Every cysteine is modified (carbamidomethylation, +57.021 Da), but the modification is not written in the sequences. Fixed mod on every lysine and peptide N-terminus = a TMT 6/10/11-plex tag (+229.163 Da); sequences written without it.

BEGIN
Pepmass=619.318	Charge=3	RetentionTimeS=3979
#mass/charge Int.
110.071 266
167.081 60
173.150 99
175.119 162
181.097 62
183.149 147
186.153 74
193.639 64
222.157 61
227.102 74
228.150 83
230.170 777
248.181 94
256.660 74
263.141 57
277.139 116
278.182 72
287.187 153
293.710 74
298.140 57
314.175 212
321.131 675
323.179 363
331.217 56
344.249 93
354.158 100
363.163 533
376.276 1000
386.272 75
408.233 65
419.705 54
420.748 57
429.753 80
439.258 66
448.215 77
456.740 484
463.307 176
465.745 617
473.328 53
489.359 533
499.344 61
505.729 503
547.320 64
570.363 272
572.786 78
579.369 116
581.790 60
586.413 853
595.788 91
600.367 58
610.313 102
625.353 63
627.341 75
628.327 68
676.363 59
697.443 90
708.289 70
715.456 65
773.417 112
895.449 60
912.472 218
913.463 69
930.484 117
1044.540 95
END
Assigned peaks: 193.639 (b1++), 227.102 (internal-EP), 228.150 (b2-H3PO4++), 230.170 (cleaved tag), 256.660 (b3-H3PO4++), 277.139 (b2++), 293.710 (y3++), 314.175 (b4-H3PO4++), 354.158 (b4-H2O++), 363.163 (b4++), 376.276 (y1+), 386.272 (b1+), 419.705 (b5++), 448.215 (b6++), 456.740 (b7-H3PO4++), 489.359 (y2+), 505.729 (b7++), 586.413 (y3+), 627.341 (b4-H3PO4+), 697.443 (y4-H2O+), 708.289 (b4-NH3+), 715.456 (y4+), 912.472 (b7-H3PO4+)
Peptide matches:
* RS(+79.97)GDLGDMEPLK - 0.99
Mods: phosphorylation on S2; Formula: C70[13C]8H133N18[15N]2O27PS; Share of listed intensity explained: 54%; Cleavages seen: 10 of 11; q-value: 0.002; Neutral mass: 1854.932 Da; Cleavage: one end was not made by the enzyme; Order taken from the database: G3-D4

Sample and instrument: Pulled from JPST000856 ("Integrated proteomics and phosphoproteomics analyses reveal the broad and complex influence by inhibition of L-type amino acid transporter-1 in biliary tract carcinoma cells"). The sample material stems from Homo sapiens. The sample: strain: HuCCT1; material: biliary tract cancer cells; extract: IMAC phosphopeptide enrichment. The peptides result from digestion with trypsin. Source instrument: Q Exactive.